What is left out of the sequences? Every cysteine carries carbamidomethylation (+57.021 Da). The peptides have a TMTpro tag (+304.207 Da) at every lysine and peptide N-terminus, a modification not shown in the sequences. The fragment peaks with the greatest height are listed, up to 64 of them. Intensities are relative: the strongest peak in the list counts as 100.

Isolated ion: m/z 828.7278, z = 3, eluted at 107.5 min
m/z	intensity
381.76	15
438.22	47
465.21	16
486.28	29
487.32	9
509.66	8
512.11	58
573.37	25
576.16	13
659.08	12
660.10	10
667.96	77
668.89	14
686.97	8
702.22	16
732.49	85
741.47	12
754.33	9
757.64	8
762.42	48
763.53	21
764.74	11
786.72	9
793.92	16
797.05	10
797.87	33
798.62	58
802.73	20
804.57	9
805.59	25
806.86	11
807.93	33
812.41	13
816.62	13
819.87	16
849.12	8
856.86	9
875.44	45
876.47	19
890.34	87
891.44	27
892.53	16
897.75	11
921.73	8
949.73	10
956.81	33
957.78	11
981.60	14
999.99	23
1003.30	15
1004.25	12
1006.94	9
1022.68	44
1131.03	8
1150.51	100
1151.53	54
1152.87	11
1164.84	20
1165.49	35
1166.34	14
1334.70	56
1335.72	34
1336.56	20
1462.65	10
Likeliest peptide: CPEALFQPSFLGMESCGIH - 0.99
Precursor mass error: +0.3 ppm
Matched intensity: 59%
Bonds covered: 12 of 18
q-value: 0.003
Precursor neutral mass: 2483.162 Da
Cleavage: one end was not made by the enzyme
Marked peaks: 438.22: b5++, 465.21: b1, 486.28: y4, 487.32: y4 isotope, 573.37: y5, 576.16: y10++ or b7++, 659.08: b9-H2O++ or y12-H2O++, 667.96: y12++ or b9++, 702.22: y6, 741.47: b10++, 762.42: b4, 763.53: b4 isotope, 797.87: b11++, 805.59: y14++, 875.44: b5, 876.47: b5 isotope, 890.34: y8, 891.44: y8 isotope, 897.75: y16++, 956.81: b14++, 999.99: b15++, 1022.68: b6, 1150.51: y10, 1151.53: y10 isotope, 1165.49: b18++, 1334.70: b9 or y12, 1462.65: y13

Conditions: Sampled organism(s): Homo sapiens. Conditions of this sample: material: cultured cells; health: pancreatic ductal adenocarcinoma (KRAS mutant); extract: total peptides (global proteome); multiplexed conditions: SCH772984 1 uM vs vehicle (DMSO), 1 h and 24 h; fraction: 8. Protease used: trypsin. Data were collected with CID fragmentation on Orbitrap Fusion Lumos. Fragments were measured at unit resolution, so match them within 0.5 m/z.